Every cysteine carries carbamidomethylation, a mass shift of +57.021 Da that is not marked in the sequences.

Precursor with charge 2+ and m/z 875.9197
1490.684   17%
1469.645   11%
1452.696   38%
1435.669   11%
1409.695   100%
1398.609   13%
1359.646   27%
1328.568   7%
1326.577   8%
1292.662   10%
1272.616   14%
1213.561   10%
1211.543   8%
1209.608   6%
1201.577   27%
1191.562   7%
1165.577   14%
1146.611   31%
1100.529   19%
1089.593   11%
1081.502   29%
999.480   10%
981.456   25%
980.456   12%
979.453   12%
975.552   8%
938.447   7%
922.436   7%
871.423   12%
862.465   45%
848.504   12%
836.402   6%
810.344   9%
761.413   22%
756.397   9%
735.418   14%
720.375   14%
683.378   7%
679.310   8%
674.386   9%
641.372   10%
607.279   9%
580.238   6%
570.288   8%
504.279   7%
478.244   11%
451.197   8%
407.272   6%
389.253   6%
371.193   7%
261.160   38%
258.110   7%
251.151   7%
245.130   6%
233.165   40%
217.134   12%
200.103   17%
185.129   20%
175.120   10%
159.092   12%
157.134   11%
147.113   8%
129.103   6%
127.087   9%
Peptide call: FLMSATTQDDSFFIK [very strong]
Bond coverage: 10 of 14
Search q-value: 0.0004
Protein's organism: Enterobacter cloacae
Neutral mass: 1749.825 Da
Assignments: 233.165 (a2), 261.160 (b2), 1359.646 (y12), 1201.577 (y10), 1100.529 (y9), 1490.684 (y13), 1272.616 (y11), 871.423 (y7), 641.372 (y5), 999.480 (y8), 756.397 (y6), 1326.577 (b12-H2O), 147.113 (y1), 389.253 (y3-H2O), 129.103 (y1-H2O)

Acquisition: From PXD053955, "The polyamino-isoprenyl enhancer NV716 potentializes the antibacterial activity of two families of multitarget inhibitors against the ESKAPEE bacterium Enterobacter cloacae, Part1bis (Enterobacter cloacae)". organism=Enterobacter cloacae. Sample conditions: strain: ATCC 23355; material: cell lysate; extract: streptavidin enrichment of click-labelled proteins. Digestion: trypsin. The instrument in this experiment was Q Exactive Plus. Multiply charged fragments may be listed at their singly charged m/z, since the data were charge-deconvoluted.